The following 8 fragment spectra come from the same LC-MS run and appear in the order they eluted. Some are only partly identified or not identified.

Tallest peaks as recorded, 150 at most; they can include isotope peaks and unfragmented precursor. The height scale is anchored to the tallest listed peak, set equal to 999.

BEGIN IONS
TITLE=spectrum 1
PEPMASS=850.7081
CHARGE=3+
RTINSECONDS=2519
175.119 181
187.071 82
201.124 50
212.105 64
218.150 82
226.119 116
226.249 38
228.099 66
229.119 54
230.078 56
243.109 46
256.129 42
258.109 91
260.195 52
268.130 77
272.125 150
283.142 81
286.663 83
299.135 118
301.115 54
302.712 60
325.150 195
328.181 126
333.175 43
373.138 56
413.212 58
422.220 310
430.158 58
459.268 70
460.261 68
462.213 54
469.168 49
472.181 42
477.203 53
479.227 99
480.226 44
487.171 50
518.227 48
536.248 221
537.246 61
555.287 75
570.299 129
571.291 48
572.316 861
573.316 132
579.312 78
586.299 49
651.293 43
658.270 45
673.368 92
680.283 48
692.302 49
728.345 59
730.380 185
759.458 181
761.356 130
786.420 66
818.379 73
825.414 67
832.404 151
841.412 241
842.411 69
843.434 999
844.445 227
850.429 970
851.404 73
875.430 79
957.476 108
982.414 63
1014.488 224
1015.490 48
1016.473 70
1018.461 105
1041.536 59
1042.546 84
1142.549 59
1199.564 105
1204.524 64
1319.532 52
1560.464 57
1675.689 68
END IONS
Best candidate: GPP(ox)GP(ox)GGP(ox)QGEAGEDGGAGNP(ox)GTP(ox)GQVR - 35%
Precursor neutral mass: 2549.102 Da
Explained peaks: 175.119: y1 | 187.071: int GE | 228.099: int NP(ox) | 230.078: int DGG | 243.109: int AGN | 258.109: int GEA | 268.130: b3 | 272.125: int P(ox)GT | 286.663: y5^2+ | 299.135: int GP(ox)Q | 301.115: int DGGA | 325.150: b4 | 328.181: y6-18^2+ | 373.138: int AGED | 413.212: y8-18^2+ | 422.220: y8^2+ | 459.268: y4 | 477.203: b6-18 | 555.287: y5-17 | 572.316: y5 | 573.316: y5 isotope | 673.368: y6 | 730.380: y7 | 825.414: y8-18 | 843.434: y8 | 844.445: y8 isotope | 957.476: y9 | 1014.488: y10 | 1015.490: y10 isotope | 1142.549: y12 | 1199.564: y13

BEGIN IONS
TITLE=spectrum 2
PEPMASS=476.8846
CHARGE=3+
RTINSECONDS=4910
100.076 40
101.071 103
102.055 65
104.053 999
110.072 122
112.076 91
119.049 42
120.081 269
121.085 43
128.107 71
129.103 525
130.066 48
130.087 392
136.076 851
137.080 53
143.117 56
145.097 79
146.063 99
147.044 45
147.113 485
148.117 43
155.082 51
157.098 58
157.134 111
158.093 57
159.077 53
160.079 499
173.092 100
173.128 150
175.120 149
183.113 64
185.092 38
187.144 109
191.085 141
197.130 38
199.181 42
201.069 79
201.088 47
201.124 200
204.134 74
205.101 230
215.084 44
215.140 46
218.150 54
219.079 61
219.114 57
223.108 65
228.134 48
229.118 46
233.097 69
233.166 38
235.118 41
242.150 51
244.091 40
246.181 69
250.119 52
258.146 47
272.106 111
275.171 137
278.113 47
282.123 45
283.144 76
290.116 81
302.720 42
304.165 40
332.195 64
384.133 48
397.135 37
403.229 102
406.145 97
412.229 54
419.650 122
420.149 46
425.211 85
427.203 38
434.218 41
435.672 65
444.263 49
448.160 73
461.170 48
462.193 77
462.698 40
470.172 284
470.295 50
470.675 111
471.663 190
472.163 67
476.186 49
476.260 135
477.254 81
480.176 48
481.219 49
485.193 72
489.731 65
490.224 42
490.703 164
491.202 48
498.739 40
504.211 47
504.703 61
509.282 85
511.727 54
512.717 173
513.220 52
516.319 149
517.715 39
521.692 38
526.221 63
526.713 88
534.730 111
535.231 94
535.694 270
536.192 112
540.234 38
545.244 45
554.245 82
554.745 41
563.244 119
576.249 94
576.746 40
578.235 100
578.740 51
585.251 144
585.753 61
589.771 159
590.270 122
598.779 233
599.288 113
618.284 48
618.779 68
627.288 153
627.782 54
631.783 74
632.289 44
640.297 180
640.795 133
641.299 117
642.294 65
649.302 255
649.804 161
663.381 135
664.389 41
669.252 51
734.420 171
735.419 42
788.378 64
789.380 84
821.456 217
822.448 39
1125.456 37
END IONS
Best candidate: MTAEEVQDQIVK plus a calcium ion in place of two protons (+37.947 Da), site not determined - 40%
Precursor neutral mass: 1427.632 Da
Explained peaks: 101.071: imm Q | 102.055: imm E | 104.053: imm M | 129.103: y1-18 | 130.087: y1-17 | 147.113: y1 | 148.117: y1 isotope | 205.101: a2 | 215.084: b2-18 | 233.097: b2 | 246.181: y2 | 425.211: y7-18^2+ | 434.218: y7^2+ | 470.295: y4-17 | 489.731: y8-18^2+ | 490.224: y8-17^2+ | 498.739: y8^2+ | 589.771: y10-18^2+ | 590.270: y10-18^2+ isotope | 598.779: y10^2+ | 640.297: y5 | 641.299: y5 isotope | 649.302: y11^2+ | 649.804: y11^2+ isotope

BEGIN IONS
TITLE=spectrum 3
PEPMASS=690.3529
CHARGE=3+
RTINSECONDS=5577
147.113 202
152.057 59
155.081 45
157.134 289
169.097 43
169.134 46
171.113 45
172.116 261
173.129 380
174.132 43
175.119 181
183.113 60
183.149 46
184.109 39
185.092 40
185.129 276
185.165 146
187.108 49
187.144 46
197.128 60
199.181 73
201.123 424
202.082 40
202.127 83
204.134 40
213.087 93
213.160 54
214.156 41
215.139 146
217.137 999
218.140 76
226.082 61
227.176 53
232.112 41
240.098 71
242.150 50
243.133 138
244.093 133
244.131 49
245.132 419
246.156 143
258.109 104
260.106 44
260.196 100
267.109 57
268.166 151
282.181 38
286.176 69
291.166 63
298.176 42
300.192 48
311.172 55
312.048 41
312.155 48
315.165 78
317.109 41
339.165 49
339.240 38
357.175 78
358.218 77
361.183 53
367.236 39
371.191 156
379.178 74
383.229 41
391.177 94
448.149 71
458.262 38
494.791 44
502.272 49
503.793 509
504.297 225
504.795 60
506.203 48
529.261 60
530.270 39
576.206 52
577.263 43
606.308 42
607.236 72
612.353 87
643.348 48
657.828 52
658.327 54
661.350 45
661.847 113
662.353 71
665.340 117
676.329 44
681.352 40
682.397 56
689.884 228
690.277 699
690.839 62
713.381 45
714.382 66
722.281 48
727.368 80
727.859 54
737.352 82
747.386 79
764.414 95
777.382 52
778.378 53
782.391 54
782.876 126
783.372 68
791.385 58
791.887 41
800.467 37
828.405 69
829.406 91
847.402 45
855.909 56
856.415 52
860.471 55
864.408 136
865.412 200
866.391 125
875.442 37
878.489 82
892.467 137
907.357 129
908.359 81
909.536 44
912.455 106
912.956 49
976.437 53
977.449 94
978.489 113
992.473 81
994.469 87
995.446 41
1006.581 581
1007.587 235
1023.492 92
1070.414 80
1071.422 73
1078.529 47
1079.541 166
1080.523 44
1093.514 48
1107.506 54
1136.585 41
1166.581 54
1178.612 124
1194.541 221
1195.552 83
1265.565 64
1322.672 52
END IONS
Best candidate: MILEQMSNDPGAVREHLK isolated at M+1 - 99%
PTMs: none; Explained intensity: 32%; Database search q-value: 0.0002; From protein: Stress-induced-phosphoprotein 1 (sti-1, O16259); Location: 283-300; Precursor neutral mass: 2068.037 Da (M+1 peak)
Explained peaks: 147.113: y1 | 217.137: a2 | 218.140: a2 isotope | 245.132: b2 | 260.196: y2 | 317.109: int SND | 358.218: b3 | 371.191: int LEQ | 448.149: int MSND | 494.791: y9-18^2+ | 503.793: y9^2+ | 504.297: y9^2+ isotope | 504.795: y9^2+ 2nd isotope | 661.847: y12^2+ | 662.353: y12^2+ isotope | 682.397: y5 | 727.368: y13^2+ | 782.391: y14-18^2+ | 782.876: y14-17^2+ | 783.372: y14-17^2+ isotope | 791.385: y14^2+ | 791.887: y14^2+ isotope | 847.402: y15-17^2+ | 855.909: y15^2+ | 856.415: y15^2+ isotope | 909.536: y8 | 912.455: y16^2+ | 912.956: y16^2+ isotope | 1006.581: y9 | 1007.587: y9 isotope | 1322.672: y12

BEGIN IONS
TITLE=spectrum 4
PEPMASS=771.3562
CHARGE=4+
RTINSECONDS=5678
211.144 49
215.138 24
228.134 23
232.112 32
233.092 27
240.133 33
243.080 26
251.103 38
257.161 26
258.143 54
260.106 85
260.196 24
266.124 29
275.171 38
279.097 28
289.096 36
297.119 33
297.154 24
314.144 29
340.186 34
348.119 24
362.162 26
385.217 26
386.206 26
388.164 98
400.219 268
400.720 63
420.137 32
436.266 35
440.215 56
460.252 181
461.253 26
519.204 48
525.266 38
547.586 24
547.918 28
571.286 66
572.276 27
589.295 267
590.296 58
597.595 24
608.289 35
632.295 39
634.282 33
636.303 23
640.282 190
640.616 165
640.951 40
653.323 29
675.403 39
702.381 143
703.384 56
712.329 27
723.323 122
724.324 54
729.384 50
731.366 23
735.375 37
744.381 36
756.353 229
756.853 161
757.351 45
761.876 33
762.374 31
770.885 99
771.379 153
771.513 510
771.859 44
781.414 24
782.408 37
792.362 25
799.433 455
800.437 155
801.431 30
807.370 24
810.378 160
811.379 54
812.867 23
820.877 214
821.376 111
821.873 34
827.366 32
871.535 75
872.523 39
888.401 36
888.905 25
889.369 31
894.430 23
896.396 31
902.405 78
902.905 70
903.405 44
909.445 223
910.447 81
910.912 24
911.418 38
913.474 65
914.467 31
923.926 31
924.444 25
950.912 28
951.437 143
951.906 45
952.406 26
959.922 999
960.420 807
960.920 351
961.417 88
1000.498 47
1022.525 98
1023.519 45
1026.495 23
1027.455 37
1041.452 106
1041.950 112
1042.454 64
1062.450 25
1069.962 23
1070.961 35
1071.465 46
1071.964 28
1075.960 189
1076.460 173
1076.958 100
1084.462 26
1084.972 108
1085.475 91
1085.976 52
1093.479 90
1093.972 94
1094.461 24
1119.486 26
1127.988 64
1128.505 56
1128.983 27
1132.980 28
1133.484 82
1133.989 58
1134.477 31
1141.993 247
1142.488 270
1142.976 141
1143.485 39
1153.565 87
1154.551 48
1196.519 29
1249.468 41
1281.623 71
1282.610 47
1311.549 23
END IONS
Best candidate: GAHARDDFQERIDEYDYSNPLEGQQK isolated at M+1 - 99%
PTMs: none; Explained intensity: 64%; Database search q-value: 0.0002; From protein: Succinate dehydrogenase [ubiquinone] flavoprotein subunit, mitochondrial (sdha-2, O44954); Location: 566-591; Precursor neutral mass: 3081.396 Da (M+1 peak)
Explained peaks: 211.144: int PL | 233.092: int YS-18 | 251.103: int YS | 257.161: y2-18 | 258.143: y2-17 | 266.124: b3 | 275.171: y2 | 279.097: int YD | 314.144: int GQQ | 340.186: int PLE | 362.162: b7^2+ | 385.217: y3-18 | 386.206: y3-17 | 400.219: y7^2+ | 400.720: y7^2+ isotope | 460.252: y4 | 461.253: y4 isotope | 525.266: int PLEGQ | 547.586: b14^3+ | 547.918: b14^3+ isotope | 571.286: y5-18 | 589.295: y5 | 590.296: y5 isotope | 608.289: b6 | 640.282: b16^3+ | 640.616: b16^3+ isotope | 640.951: b16^3+ 2nd isotope | 653.323: int PLEGQQ | 702.381: y6 | 703.384: y6 isotope | 712.329: y12-18^2+ | 723.323: b7 | 724.324: b7 isotope | 756.353: b13^2+ | 756.853: y25^4+ | 781.414: y7-18 | 782.408: y7-17 | 799.433: y7 | 800.437: y7 isotope | 820.877: b14^2+ | 821.376: b14^2+ isotope | 821.873: b14^2+ 2nd isotope | 902.405: b15^2+ | 902.905: b15^2+ isotope | 903.405: b15^2+ 2nd isotope | 913.474: y8 | 950.912: b16-18^2+ | 959.922: b16^2+ | 960.420: b16^2+ isotope | 960.920: b16^2+ 2nd isotope | 961.417: b16^2+ 3rd isotope | 1000.498: y9 | 1041.452: b17^2+ | 1041.950: b17^2+ isotope | 1042.454: b17^2+ 2nd isotope | 1075.960: b18-18^2+ | 1076.460: b18-18^2+ isotope | 1076.958: b18-18^2+ 2nd isotope | 1084.972: b18^2+ | 1085.475: b18^2+ isotope | 1085.976: b18^2+ 2nd isotope | 1132.980: b19-18^2+ | 1133.484: b19-17^2+ | 1133.989: b19-17^2+ isotope | 1141.993: b19^2+ | 1142.488: b19^2+ isotope

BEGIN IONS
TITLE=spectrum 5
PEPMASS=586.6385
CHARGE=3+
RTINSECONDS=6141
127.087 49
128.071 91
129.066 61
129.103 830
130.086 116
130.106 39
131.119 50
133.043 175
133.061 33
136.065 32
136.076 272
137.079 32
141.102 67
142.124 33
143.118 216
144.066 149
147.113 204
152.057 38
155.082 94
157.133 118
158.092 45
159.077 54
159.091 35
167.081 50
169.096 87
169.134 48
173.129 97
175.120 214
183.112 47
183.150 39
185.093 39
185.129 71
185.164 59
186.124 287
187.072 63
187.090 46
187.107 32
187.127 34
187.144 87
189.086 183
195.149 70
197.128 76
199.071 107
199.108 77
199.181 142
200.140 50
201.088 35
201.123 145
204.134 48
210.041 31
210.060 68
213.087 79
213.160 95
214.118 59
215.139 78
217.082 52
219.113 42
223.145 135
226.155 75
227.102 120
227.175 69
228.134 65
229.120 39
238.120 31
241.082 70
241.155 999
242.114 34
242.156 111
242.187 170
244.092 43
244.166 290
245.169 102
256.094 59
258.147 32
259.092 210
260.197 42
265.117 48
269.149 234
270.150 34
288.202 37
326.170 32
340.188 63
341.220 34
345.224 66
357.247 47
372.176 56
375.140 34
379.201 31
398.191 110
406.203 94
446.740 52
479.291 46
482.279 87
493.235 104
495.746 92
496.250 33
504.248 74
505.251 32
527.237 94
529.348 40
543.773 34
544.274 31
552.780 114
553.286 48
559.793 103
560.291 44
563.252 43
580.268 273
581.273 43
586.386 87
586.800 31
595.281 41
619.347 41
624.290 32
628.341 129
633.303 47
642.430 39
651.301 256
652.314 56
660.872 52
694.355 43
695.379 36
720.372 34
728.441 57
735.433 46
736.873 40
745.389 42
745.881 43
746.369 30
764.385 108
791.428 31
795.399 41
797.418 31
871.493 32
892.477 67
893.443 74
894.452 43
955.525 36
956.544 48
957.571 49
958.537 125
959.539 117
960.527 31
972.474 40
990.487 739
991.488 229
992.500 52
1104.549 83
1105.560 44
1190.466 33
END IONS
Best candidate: (+26)-EIEELKPEIASSGSSR - 90%
PTMs: an acetaldehyde adduct on the N-terminus; Precursor mass error: +5.3 ppm; Explained intensity: 33%; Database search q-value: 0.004; From protein: Small ribosomal subunit protein RACK1 (rack-1, Q21215); Location: 272-287; Precursor neutral mass: 1756.894 Da
Explained peaks: 128.071: a1 | 158.092: y1-17 | 175.120: y1 | 238.120: y5-18^2+ | 241.155: a2 | 242.156: a2 isotope | 269.149: b2 | 270.150: b2 isotope | 340.188: int PEI | 372.176: int IEE | 398.191: b3 | 406.203: y4 | 493.235: y5 | 495.746: y10^2+ | 496.250: y10^2+ isotope | 527.237: b4 | 559.793: y11^2+ | 560.291: y11^2+ isotope | 563.252: y6-17 | 580.268: y6 | 581.273: y6 isotope | 633.303: y7-18 | 651.301: y7 | 736.873: y14-17^2+ | 745.389: y14^2+ | 746.369: y8-18 | 764.385: y8 | 893.443: y9 | 894.452: y9 isotope | 972.474: y10-18 | 990.487: y10 | 991.488: y10 isotope | 992.500: y10 2nd isotope

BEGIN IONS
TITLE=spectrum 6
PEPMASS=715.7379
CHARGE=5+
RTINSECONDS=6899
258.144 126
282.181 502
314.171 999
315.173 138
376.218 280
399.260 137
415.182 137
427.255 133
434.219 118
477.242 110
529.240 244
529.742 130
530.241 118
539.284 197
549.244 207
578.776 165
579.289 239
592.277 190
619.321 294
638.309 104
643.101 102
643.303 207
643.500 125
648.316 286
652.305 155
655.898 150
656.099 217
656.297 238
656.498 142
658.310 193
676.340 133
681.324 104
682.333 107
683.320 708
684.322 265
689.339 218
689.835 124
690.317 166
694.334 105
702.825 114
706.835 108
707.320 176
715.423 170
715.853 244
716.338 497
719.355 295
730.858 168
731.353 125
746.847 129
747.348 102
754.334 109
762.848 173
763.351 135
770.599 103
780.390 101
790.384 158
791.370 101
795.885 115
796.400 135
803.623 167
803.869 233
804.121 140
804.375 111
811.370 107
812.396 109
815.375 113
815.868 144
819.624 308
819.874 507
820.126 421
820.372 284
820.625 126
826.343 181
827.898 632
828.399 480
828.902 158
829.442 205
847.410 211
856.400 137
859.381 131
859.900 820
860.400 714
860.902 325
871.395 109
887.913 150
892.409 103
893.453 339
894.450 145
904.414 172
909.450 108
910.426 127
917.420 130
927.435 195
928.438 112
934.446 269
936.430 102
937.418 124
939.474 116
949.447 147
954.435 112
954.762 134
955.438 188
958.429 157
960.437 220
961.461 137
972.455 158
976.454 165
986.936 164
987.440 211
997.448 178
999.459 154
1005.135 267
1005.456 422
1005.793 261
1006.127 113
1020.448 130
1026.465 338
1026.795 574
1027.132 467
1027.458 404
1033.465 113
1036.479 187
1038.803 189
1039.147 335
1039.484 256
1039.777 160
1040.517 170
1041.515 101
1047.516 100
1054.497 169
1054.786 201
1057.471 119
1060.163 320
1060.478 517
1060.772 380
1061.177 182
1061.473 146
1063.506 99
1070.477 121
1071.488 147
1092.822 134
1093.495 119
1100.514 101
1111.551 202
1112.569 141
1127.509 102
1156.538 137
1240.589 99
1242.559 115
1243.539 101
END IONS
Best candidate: no peptide assigned
Precursor neutral mass: 3573.653 Da

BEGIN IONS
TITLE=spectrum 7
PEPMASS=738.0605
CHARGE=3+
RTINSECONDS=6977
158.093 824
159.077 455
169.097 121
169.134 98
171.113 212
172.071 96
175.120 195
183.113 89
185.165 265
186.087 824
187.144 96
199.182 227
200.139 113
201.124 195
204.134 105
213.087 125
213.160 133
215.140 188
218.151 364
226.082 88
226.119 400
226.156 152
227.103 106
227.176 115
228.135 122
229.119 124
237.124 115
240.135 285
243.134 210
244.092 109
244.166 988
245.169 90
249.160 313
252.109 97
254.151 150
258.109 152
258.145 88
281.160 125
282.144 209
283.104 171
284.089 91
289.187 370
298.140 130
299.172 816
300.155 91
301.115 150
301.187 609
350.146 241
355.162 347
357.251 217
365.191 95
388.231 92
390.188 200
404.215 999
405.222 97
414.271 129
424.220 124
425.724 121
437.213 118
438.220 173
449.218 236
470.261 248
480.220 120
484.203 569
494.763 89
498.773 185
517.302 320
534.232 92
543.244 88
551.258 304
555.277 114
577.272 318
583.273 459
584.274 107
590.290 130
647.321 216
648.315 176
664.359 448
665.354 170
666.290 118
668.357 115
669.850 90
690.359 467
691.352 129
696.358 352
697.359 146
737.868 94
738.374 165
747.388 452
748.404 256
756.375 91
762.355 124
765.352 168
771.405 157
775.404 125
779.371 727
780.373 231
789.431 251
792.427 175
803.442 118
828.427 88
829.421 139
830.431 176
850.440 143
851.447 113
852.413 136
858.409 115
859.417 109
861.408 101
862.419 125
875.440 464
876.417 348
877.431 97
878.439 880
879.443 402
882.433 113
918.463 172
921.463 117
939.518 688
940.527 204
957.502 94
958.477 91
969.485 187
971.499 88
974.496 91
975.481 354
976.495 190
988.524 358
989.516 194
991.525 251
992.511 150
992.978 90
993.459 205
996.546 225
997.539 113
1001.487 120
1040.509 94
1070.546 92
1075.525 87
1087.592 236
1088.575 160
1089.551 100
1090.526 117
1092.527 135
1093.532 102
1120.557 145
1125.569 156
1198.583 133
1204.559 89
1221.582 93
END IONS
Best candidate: NALPDHVQIVE(cam)PQEEVLPK - 60% / NALPDHVQIVEPQE(cam)EVLPK - 5% / NALPDHVQIVEPQEE(cam)VLPK - 5%
Precursor neutral mass: 2211.160 Da
Explained peaks, assuming the first: 158.093: a2 | 186.087: b2 | 226.156: y2-18 | 244.166: y2 | 245.169: y2 isotope | 281.160: b3-18 | 282.144: b3-17 | 299.172: b3 | 350.146: int PDH | 355.162: int PQE | 357.251: y3 | 365.191: b7-18^2+ | 438.220: b8^2+ | 449.218: int PDHV | 470.261: y8^2+ | 480.220: int DHVQ | 484.203: int PQEE | 494.763: b9^2+ | 577.272: int PDHVQ | 583.273: int PQEEV | 584.274: int PQEEV isotope | 648.315: b6 | 690.359: int PDHVQI | 696.358: int PQEEVL | 697.359: int PQEEVL isotope | 858.409: b8-17 | 859.417: b8-17 isotope | 875.440: b8 | 939.518: y8 | 940.527: y8 isotope | 957.502: y16^2+ | 971.499: b9-17 | 988.524: b9 | 1087.592: b10

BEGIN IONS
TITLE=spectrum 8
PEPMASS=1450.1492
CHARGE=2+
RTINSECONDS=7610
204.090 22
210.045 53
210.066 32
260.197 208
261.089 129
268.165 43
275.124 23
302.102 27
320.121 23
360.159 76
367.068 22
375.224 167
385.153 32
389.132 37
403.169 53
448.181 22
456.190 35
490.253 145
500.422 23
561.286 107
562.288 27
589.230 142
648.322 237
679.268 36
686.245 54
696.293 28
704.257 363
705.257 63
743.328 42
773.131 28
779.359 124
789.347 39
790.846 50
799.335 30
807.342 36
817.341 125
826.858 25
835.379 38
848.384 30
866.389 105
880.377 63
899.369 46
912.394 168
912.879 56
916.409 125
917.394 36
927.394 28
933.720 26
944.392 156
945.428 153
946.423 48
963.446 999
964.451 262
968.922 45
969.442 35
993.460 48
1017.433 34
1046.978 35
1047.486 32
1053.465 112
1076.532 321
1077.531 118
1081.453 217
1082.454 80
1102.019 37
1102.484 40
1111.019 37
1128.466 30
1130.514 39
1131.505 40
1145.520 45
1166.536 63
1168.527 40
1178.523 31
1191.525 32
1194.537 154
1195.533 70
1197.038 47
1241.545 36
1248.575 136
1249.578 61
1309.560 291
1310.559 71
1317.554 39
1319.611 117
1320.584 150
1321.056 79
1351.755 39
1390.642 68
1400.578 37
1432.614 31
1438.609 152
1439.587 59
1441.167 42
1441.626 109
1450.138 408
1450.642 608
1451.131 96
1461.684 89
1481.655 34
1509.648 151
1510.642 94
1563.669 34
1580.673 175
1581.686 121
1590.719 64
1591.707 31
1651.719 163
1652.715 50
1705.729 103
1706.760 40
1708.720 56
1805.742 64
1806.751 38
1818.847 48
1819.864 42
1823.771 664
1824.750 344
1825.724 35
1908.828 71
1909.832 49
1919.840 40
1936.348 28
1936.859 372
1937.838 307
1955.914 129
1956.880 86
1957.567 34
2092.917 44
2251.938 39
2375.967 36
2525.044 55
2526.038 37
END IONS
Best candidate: unidentified
Precursor neutral mass: 2898.284 Da

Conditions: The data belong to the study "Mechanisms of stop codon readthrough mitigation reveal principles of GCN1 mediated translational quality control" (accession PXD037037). The study covers Caenorhabditis elegans and Homo sapiens. For digestion, trypsin was used. Recorded with HCD fragmentation (instrument: Q Exactive HF).